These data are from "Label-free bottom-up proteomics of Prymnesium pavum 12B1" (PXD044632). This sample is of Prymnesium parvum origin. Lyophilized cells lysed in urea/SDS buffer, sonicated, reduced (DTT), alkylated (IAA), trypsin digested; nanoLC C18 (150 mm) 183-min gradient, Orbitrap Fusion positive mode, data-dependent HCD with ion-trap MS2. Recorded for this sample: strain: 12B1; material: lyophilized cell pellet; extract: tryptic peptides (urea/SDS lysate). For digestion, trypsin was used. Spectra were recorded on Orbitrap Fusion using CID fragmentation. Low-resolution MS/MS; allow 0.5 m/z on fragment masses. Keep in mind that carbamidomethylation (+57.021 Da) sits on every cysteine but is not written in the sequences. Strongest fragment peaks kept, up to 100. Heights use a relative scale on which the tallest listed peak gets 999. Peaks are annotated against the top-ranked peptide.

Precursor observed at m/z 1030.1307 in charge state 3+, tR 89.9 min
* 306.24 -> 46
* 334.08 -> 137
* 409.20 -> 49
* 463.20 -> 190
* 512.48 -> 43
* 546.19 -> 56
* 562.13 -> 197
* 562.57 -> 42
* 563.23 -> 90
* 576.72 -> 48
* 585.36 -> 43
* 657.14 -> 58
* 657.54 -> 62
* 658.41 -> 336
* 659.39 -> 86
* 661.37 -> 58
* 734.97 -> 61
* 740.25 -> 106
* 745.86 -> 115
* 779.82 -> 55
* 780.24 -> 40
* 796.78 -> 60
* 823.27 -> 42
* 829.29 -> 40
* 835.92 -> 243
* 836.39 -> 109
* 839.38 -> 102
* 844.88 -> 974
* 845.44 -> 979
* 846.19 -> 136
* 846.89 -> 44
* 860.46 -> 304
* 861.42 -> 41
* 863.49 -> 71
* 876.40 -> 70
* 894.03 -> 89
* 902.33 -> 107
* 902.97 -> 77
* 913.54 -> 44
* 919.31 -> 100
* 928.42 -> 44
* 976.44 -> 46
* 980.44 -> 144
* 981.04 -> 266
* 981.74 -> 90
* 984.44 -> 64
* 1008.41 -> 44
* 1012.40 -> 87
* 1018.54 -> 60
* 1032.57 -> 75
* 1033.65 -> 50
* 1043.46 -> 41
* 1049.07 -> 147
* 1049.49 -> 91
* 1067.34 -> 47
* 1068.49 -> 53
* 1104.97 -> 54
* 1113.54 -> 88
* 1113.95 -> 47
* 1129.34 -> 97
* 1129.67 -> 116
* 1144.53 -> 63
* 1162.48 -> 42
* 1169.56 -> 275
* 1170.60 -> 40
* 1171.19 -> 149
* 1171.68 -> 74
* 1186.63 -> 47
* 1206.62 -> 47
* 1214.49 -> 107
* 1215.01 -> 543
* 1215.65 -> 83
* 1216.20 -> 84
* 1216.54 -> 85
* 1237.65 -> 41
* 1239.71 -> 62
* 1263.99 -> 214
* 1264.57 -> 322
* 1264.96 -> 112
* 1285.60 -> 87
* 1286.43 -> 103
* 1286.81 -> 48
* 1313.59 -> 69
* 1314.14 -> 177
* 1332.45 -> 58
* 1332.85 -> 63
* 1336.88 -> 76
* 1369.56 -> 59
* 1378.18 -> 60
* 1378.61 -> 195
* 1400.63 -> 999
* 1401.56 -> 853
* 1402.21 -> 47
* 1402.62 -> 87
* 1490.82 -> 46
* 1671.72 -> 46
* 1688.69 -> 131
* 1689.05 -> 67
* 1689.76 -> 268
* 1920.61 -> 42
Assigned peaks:
a2	306.24
b2	334.08
b3	463.20
b4	562.13
y10++	585.36
y5	658.41
y5 isotope	659.39
b5	661.37
b13-H2O++	740.25
y13++	745.86
y15-H2O++	835.92
y15++	844.88
y7	860.46
y7 isotope	861.42
b7	863.49
y16++	902.33
y25+++	919.31
y18++	980.44
y9	1032.57
y9 isotope	1033.65
y19++	1049.07
y20++	1113.54
y10	1169.56
y10 isotope	1170.60
y21++	1171.19
b10	1186.63
y22++	1215.01
y23++	1264.57
b11	1285.60
y24++	1313.59
y25++	1378.61
b12	1400.63
b12 isotope	1401.56
y13	1490.82
y15-NH3	1671.72
y15	1688.69
Possible sequences: {"FWEVVSDEHGVDPTGTYHGDSDLQLER": "99%"}
Mods: none; Chemical formula: C135H194N36O48; Calculated mass: 3087.3846 Da; Precursor error: -4.6 ppm; Share of listed intensity explained: 56%; Backbone bonds with an ion: 16 of 26; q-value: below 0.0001